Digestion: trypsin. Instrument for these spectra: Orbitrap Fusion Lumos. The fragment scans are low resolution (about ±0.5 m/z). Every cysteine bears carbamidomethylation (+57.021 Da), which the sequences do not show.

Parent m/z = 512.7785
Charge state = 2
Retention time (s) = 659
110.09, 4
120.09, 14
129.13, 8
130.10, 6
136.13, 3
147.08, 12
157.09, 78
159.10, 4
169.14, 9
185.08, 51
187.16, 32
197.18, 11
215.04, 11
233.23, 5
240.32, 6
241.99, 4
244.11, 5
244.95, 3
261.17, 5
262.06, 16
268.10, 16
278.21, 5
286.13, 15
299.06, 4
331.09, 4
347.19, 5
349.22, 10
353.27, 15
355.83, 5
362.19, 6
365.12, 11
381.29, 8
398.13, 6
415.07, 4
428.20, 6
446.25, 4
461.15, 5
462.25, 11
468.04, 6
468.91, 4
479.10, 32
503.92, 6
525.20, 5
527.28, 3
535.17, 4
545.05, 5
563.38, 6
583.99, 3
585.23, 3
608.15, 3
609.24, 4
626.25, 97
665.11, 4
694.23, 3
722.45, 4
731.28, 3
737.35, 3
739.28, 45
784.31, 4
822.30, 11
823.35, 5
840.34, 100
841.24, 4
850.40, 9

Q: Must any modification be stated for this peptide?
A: Modifications to report: none.

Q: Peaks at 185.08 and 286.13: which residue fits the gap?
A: A gap of 101.05 fits threonine (T), residue mass 101.05.

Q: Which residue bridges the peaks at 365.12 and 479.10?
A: The step is 113.98; asparagine (N) has residue mass 114.04 and matches it.

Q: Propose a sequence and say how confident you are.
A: {"ALTLFNSMK": "99%"}

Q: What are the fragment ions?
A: 147.08 (y1), 278.21 (y2), 365.12 (y3), 479.10 (y4), 626.25 (y5), 739.28 (y6), 840.34 (y7), 185.08 (b2), 286.13 (b3), 129.13 (y1-H2O), 261.17 (y2-NH3), 347.19 (y3-H2O), 461.15 (y4-H2O), 462.25 (y4-NH3), 608.15 (y5-H2O), 609.24 (y5-NH3), 822.30 (y7-H2O), 268.10 (b3-H2O), 381.29 (b4-H2O), 157.09 (a2), 850.40 (a8), 120.09 (F immonium), 841.24 (y7 iso1)

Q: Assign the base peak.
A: Ion y7 is the peak at m/z 840.34: the last 7 residues (TLFNSMK), charge 1+.

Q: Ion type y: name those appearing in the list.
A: y1, y2, y3, y4, y5, y6 and y7.